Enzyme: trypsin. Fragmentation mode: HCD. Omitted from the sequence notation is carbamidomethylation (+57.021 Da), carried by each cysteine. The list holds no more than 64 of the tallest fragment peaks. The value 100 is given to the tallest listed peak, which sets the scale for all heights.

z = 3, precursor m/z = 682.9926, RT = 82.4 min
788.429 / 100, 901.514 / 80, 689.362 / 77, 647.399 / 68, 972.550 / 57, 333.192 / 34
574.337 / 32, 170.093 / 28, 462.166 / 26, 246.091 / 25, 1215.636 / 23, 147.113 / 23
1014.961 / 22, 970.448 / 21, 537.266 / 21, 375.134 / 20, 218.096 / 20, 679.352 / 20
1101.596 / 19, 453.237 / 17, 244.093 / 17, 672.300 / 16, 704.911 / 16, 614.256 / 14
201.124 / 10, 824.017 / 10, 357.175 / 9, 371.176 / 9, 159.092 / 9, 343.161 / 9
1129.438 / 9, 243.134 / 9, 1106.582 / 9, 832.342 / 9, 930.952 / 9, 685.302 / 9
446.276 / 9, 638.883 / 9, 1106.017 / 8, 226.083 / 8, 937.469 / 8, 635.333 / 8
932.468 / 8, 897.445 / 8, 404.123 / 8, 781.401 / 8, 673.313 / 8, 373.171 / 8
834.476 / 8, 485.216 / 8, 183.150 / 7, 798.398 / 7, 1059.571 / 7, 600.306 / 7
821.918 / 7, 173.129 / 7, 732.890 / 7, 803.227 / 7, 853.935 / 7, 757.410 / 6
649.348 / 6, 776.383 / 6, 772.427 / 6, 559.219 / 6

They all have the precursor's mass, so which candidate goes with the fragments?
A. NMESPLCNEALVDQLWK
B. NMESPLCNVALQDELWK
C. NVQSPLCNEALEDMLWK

Select A (NMESPLCNEALVDQLWK). Matched b and y fragment ions: 16 for A, 11 for B and 3 for C.

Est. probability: 99%
Fragment ions:
147.113 → y1
159.092 → imm. W
218.096 → a2
226.083 → internal NE-18
244.093 → internal NE
246.091 → b2
333.192 → y2
343.161 → internal VDQ
357.175 → internal DQL
371.176 → internal PLC
375.134 → b3
404.123 → internal CNE
446.276 → y3
462.166 → b4
485.216 → internal PLCN
559.219 → b5
574.337 → y4
672.300 → b6
685.302 → internal PLCNEA
689.362 → y5
788.429 → y6
832.342 → b7
901.514 → y7
972.550 → y8
1101.596 → y9
1129.438 → b10-17
1215.636 → y10